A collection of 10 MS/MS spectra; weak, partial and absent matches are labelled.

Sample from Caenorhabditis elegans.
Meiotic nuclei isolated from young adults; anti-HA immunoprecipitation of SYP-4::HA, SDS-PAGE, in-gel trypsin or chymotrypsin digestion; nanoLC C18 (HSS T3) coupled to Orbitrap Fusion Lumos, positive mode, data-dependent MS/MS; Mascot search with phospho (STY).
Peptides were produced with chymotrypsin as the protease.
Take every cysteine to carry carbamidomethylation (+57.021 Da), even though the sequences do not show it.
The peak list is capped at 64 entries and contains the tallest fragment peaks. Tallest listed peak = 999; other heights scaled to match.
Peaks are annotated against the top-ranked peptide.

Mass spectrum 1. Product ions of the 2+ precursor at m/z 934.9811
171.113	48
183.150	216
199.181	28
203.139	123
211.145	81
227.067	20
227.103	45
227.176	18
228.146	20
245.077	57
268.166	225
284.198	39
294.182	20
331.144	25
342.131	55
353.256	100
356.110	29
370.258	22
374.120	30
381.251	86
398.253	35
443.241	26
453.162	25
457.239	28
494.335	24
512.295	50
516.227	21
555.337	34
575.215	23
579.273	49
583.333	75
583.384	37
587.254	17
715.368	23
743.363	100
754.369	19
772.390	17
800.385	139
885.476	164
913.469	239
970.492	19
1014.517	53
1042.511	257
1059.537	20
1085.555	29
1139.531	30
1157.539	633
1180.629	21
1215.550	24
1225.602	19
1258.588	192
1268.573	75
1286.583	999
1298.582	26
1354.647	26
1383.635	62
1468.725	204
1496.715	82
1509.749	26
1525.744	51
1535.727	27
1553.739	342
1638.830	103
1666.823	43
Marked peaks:
y2 +LA	203.139
y6	583.384
b2 +AR	228.146
b4 +GI	398.253
b5 +N	512.295
b6 +A	583.333
b7 +C	743.363
b8 +G	800.385
b9 +I	913.469
b9^2	457.239
b10 +E	1042.511
b11 +D	1157.539
b11^2	579.273
b12 +E	1286.583
b13 +P	1383.635
b14 +I	1496.715
b15 +G	1553.739
b16 +I	1666.823
b11-H2O	1139.531
b12-H2O	1268.573
b15-H2O	1535.727
a4	370.258
a6	555.337
a7	715.368
a8	772.390
a9	885.476
a10	1014.517
a12	1258.588
a14	1468.725
a15	1525.744
a16	1638.830
internal GI	171.113
internal PI-CO	183.150
internal IL-CO	199.181
internal PI	211.145
internal ED-H2O	227.067
internal EP	227.103
internal IL	227.176
internal ED	245.077
internal PIG	268.166
internal IGI	284.198
internal CGI	331.144
internal DEP	342.131
internal EDE-H2O	356.110
internal EDE	374.120
internal PIGI	381.251
internal PIGIL	494.335
Peptide call: ARGINACGIEDEPIGILA, probability 99%
Backbone bonds with an ion: 14 of 17; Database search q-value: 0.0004; Protein: Pept_C1 domain-containing protein (CELE_R07E3.1, Q21810); Organism: Caenorhabditis elegans; Observed mass: 1867.948 Da; Stretches of unproven order: A1-R2, G3-I4, L17-A18

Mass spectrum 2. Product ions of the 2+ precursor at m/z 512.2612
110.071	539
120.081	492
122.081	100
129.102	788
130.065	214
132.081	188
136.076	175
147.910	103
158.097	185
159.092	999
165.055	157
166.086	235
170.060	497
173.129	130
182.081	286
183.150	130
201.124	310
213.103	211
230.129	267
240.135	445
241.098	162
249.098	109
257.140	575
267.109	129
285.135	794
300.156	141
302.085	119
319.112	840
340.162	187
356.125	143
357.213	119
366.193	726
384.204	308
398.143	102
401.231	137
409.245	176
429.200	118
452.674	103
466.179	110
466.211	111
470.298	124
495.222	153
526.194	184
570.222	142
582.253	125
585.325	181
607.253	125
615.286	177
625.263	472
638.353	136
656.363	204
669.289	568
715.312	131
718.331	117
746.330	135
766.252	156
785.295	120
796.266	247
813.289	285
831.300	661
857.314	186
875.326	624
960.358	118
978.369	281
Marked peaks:
y1 +Y	182.081
y3 +KV	409.245
b5	615.286
a2	230.129
immonium Y	136.076
immonium W	159.092
Peptide call: WADIEKVY, probability 75%; something unlisted, probability 25%
Observed mass: 1022.508 Da

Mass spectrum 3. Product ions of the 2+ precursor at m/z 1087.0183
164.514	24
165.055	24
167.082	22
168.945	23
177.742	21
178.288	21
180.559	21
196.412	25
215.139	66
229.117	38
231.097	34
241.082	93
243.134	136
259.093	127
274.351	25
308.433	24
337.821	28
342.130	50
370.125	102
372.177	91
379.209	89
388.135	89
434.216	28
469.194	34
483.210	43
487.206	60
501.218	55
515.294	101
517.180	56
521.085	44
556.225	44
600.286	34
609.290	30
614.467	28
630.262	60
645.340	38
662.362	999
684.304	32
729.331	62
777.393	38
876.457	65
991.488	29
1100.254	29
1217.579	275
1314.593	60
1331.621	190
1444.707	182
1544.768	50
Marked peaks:
y3 +GRF	379.209
y6 +PSV	662.362
y7 +D	777.393
y8 +V	876.457
y9 +D	991.488
y11 +PE	1217.579
y11^2	609.290
y12 +N	1331.621
y13 +I	1444.707
b2 +LE	243.134
b3 +E	372.177
b4 +E	501.218
b5 +E	630.262
b6 +V	729.331
y6-NH3	645.340
y11-H2O^2	600.286
y12-NH3	1314.593
b4-H2O	483.210
a2	215.139
internal EV	229.117
internal EE-CO	231.097
internal EE-H2O	241.082
internal EE	259.093
internal PED	342.130
internal EEE-H2O	370.125
internal EEE	388.135
internal EEEV	487.206
internal EEEE	517.180
internal PEDVD	556.225
Peptide call: LEEEEVINPEDVDPSVGRF, probability 99%
Backbone bonds with an ion: 12 of 18; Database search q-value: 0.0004; Protein: FHA domain-containing protein (sut-6, O61817); Organism: Caenorhabditis elegans; Observed mass: 2172.022 Da; Stretches of unproven order: L1-E2, P9-E10, P14-V16, G17-F19

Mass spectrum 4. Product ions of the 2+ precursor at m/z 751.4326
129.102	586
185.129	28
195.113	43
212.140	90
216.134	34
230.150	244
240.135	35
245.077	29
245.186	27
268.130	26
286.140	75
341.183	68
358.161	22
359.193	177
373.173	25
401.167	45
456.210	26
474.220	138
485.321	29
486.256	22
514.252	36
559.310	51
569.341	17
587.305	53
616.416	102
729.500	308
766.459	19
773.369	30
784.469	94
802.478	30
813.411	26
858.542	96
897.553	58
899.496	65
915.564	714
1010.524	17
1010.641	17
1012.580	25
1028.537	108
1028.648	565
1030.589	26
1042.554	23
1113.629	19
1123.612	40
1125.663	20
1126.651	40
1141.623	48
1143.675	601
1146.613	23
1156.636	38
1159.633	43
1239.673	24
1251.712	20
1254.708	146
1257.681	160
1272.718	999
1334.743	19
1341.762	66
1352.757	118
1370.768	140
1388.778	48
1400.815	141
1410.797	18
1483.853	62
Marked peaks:
y2 +LL	245.186
y5 +RSK	616.416
y6 +I	729.500
y7 +E	858.542
y8 +G	915.564
y9 +L	1028.648
y10 +D	1143.675
y11 +E	1272.718
y12 +K	1400.815
b2 +TK	230.150
b3 +E	359.193
b4 +D	474.220
b5 +L	587.305
b7 +GE	773.369
b9 +IR	1042.554
b11 +SK	1257.681
b12 +L	1370.768
y8-H2O	897.553
y9-H2O	1010.641
y10-H2O	1125.663
y10-NH3	1126.651
y11-H2O	1254.708
b2-H2O	212.140
b3-H2O	341.183
b4-H2O	456.210
b11-H2O	1239.673
b12-H2O	1352.757
a5	559.310
internal SK	216.134
internal ED	245.077
internal DLG	286.140
internal EDL	358.161
internal KED	373.173
internal IRSK	485.321
internal KEDL	486.256
Peptide call: TKEDLGEIRSKLL, probability 99%
Backbone bonds with an ion: 11 of 12; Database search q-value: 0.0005; Protein: Large ribosomal subunit protein uL10 (rplp-0, Q93572); Organism: Caenorhabditis elegans; Observed mass: 1500.851 Da; Stretches of unproven order: S10-K11

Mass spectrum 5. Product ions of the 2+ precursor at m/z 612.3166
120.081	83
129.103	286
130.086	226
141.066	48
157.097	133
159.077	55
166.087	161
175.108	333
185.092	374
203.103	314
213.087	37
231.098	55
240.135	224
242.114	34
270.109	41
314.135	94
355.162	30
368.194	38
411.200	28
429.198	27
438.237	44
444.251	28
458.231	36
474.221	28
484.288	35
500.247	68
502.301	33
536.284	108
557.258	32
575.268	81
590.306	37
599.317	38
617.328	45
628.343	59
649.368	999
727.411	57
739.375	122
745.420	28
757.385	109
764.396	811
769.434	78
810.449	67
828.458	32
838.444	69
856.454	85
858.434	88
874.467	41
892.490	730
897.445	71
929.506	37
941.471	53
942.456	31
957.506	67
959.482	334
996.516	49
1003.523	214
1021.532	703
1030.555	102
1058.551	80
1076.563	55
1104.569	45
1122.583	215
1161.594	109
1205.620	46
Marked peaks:
y1 +F	166.087
y4 +RDV	536.284
y5 +L	649.368
y6 +D	764.396
y7 +K	892.490
y8 +E	1021.532
y9 +T	1122.583
b2 +TT	203.103
b5 +EKD	575.268
b8 +LRD	959.482
b9 +V	1058.551
y7-NH3^2	438.237
y8-H2O	1003.523
y9-H2O	1104.569
b2-H2O	185.092
b3-H2O	314.135
b5-H2O	557.258
b8-H2O	941.471
b8-NH3	942.456
a2	175.108
a9	1030.555
internal TE-H2O	213.087
internal TE	231.098
internal TEKD	474.221
internal LRDV	484.288
internal DLRD	500.247
immonium F	120.081
Peptide call: TTEKDLRDVF, probability 99%
Backbone bonds with an ion: 8 of 9; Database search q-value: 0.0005; Protein: RRM domain-containing protein (rsp-8, Q9XTZ2); Organism: Caenorhabditis elegans; Observed mass: 1222.619 Da; Stretches of unproven order: R7-D8

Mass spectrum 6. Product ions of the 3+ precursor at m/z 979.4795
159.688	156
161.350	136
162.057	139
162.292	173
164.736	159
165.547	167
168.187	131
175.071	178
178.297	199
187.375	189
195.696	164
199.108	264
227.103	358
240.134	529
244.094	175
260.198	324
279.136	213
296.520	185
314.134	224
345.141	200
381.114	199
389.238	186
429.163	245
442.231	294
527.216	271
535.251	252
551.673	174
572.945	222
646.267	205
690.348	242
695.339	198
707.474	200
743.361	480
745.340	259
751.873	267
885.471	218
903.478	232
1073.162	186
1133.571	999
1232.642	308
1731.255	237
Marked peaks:
y2 +KL	260.198
y3 +E	389.238
y8	903.478
y10 +TE	1133.571
y11 +V	1232.642
b4	429.163
b7 +SKV	743.361
y8-H2O	885.471
b6-NH3^2	314.134
a2	175.071
internal TDQ	345.141
internal PESK	442.231
Peptide call: DSPESKVDTKSSNTDLVTETDQAVEKL, probability 90%
Backbone bonds with an ion: 7 of 26; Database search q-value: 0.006; Protein: Inositol monophosphatase ttx-7 (ttx-7, Q19420); Organism: Caenorhabditis elegans; Observed mass: 2935.417 Da; Stretches of unproven order: D1-E4, S5-V7, D8-L16, T18-E19, T20-V24, K26-L27

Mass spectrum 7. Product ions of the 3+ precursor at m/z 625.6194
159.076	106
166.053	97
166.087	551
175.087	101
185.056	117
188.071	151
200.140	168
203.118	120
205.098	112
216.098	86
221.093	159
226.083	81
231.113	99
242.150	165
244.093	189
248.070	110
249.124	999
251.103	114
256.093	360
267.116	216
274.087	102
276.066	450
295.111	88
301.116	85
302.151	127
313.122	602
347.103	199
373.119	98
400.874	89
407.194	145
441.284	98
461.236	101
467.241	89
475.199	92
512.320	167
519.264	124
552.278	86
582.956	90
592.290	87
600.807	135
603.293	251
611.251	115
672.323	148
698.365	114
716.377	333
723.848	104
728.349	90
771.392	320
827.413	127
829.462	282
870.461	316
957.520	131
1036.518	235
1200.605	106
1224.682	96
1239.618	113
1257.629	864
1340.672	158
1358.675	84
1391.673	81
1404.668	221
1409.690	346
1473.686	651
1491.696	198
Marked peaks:
y1 +F	166.087
y2 +M[Oxidation]	313.122
b2 +DC	276.066
b3 +A	347.103
b4 +K	475.199
b5 +K	603.293
b5^2	302.151
b6 +I	716.377
b7 +I	829.462
b8 +Q	957.520
b10 +NE	1200.605
b10^2	600.807
b11 +G	1257.629
b12 +M[Oxidation]	1404.668
b13 +S	1491.696
y2-CH4SO	249.124
y2-H2O	295.111
y4-CH4SO	407.194
y6-CH4SO	611.251
b6-H2O	698.365
b10-NH3^2	592.290
b11-H2O	1239.618
b12-CH4SO	1340.672
b13-H2O	1473.686
a2	248.070
internal SA	159.076
internal AK	200.140
internal NE-CO	216.098
internal NE-H2O	226.083
internal IQ	242.150
internal NE	244.093
internal NEG	301.116
Peptide call: DCAKKIIQNEGM[Oxidation]SAM[Oxidation]F, probability 99%
Backbone bonds with an ion: 13 of 15; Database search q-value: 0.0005; Protein: ADP/ATP translocase (ant-1.1, O45865); Organism: Caenorhabditis elegans; Observed mass: 1873.836 Da; Stretches of unproven order: D1-C2, N9-E10

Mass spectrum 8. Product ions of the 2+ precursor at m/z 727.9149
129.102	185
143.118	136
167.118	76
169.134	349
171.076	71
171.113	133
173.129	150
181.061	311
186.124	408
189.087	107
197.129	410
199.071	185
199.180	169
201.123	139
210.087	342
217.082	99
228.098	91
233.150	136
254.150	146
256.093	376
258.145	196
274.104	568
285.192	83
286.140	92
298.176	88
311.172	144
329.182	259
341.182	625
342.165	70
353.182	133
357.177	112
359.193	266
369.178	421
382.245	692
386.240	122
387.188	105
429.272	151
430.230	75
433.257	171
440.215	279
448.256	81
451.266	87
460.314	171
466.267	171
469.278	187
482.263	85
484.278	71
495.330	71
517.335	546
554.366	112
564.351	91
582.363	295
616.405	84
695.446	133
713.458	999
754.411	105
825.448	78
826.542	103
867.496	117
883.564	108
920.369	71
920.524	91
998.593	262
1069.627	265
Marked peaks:
y4	460.314
y5 +G	517.335
y6 +V	616.405
y7 +P	713.458
y8 +L	826.542
y9 +G	883.564
b2 +ES	217.082
b3 +G	274.104
b4 +L	387.188
y7-H2O	695.446
y12-H2O^2	582.363
b2-H2O	199.071
b3-H2O	256.093
b4-H2O	369.178
b5-H2O	440.215
a2	189.087
a4	359.193
internal PVG	254.150
internal SGL	258.145
internal VGK	285.192
internal SGLA	329.182
internal PVGK	382.245
internal GKSL	386.240
internal PVGKS	469.278
Peptide call: ESGLANGLPVGKSLL, probability 99%
Backbone bonds with an ion: 9 of 14; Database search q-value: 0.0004; Protein: 32 kDa beta-galactoside-binding lectin (lec-1, P36573); Organism: Caenorhabditis elegans; Observed mass: 1453.815 Da; Stretches of unproven order: E1-S2, A5-N6, K12-L15

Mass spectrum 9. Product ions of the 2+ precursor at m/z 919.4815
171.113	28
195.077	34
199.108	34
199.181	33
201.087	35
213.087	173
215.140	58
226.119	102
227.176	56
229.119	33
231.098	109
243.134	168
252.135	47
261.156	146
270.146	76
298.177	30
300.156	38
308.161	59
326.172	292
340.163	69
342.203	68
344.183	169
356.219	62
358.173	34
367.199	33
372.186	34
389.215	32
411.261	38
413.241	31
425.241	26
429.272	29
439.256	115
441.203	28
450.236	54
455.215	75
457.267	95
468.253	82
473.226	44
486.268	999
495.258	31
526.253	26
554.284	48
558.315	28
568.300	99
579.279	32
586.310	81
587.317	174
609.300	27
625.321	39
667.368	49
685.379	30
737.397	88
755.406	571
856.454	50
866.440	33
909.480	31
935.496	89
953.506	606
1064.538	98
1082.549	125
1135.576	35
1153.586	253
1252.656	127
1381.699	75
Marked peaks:
y2 +NK	261.156
y3 +Q	389.215
y4 +P	486.268
y5 +T	587.317
y7 +PA	755.406
y8 +T	856.454
y9 +P	953.506
y10 +E	1082.549
y11 +A	1153.586
y12 +V	1252.656
y13 +E	1381.699
b2 +ET	231.098
b3 +I	344.183
b4 +L	457.267
b5 +E	586.310
b6 +V	685.379
y3-NH3	372.186
y7-H2O	737.397
y9-H2O	935.496
y9-H2O^2	468.253
y10-H2O	1064.538
y11-H2O	1135.576
b2-H2O	213.087
b3-H2O	326.172
b4-H2O	439.256
b5-H2O	568.300
b6-H2O	667.368
a4	429.272
a5	558.315
internal VA	171.113
internal PT	199.108
internal IL-CO	199.181
internal AE	201.087
internal TI	215.140
internal PQ	226.119
internal IL	227.176
internal EV	229.119
internal LE	243.134
internal TPA-H2O	252.135
internal TPA	270.146
internal EVA	300.156
internal PQN	340.163
internal LEV	342.203
internal ILE	356.219
internal PTPA	367.199
internal LEVA	413.241
internal PATPQ	495.258
internal PATPQN	609.300
Peptide call: ETILEVAEPTPATPQNK, probability 99%
Backbone bonds with an ion: 13 of 16; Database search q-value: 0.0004; Protein: NADH dehydrogenase [ubiquinone] iron-sulfur protein 3, mitochondrial (nuo-2, Q86NC2); Organism: Caenorhabditis elegans; Observed mass: 1836.948 Da; Stretches of unproven order: E1-T2, P11-A12, N16-K17

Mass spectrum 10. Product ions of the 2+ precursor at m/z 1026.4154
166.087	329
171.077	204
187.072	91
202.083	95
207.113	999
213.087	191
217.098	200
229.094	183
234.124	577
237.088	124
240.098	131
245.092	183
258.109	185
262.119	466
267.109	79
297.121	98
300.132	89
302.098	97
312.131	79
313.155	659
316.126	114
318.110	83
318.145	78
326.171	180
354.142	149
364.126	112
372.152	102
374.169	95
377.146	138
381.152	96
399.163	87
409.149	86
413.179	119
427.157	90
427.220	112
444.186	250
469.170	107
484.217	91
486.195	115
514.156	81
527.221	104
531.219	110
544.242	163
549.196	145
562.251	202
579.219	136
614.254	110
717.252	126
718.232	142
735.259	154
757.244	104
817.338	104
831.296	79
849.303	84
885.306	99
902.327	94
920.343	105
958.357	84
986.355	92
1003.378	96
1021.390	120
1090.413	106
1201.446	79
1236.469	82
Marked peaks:
y1 +F	166.087
y2 +F	313.155
b2 +NF	262.119
b3 +D	377.146
b5 +GD	549.196
b7 +GE	735.259
b9 +GG	849.303
b10 +A	920.343
b11 +T	1021.390
b14 +SGA	1236.469
b2-NH3	245.092
b7-H2O	717.252
b7-NH3	718.232
b9-H2O	831.296
b10-H2O	902.327
b11-H2O	1003.378
b12-H2O	1090.413
a2	234.124
internal GGN	229.094
internal AGGN	300.132
internal DGE	302.098
internal GGNS	316.126
Peptide call: NFDGDGEGGATSGAGGNSTSFF, probability 90%
Backbone bonds with an ion: 10 of 21; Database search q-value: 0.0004; Protein: Synaptonemal complex protein 4 (syp-4, Q9N5K3); Organism: Caenorhabditis elegans; Observed mass: 2050.816 Da; Stretches of unproven order: N1-F2, G4-D5, G6-E7, S12-A14, G15-S20